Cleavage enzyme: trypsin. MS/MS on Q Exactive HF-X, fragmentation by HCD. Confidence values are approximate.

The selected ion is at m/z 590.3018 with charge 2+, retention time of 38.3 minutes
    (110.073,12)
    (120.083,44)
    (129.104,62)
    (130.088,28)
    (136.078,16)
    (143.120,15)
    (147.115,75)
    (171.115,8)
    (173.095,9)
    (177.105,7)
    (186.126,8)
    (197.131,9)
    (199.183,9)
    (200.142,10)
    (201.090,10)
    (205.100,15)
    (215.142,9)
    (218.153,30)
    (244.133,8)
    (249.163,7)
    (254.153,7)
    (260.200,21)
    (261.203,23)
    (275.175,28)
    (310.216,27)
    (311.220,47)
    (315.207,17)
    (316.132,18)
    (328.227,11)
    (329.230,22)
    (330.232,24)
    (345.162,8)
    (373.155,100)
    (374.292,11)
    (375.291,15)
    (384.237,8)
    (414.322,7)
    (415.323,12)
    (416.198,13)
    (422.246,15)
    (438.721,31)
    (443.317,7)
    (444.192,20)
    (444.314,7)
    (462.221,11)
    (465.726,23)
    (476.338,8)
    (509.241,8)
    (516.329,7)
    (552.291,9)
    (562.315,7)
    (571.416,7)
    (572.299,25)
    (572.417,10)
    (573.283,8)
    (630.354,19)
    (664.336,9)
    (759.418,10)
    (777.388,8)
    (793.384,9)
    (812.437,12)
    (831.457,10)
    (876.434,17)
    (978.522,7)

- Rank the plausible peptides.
  GLTMM[Oxidation]PESVAK (probable); or GLTM[Oxidation]MPESVAK (outside chance)
Same sequence; the site is what is uncertain.

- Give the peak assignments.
  - 147.12: y1
- 129.10: y1-H2O
- 218.15: y2
- 130.09: y1-NH3
- 630.35: y6
- 143.12: a2
- 200.14: y2-H2O
- 777.39: y7
- 171.12: b2
- 254.15: b3-H2O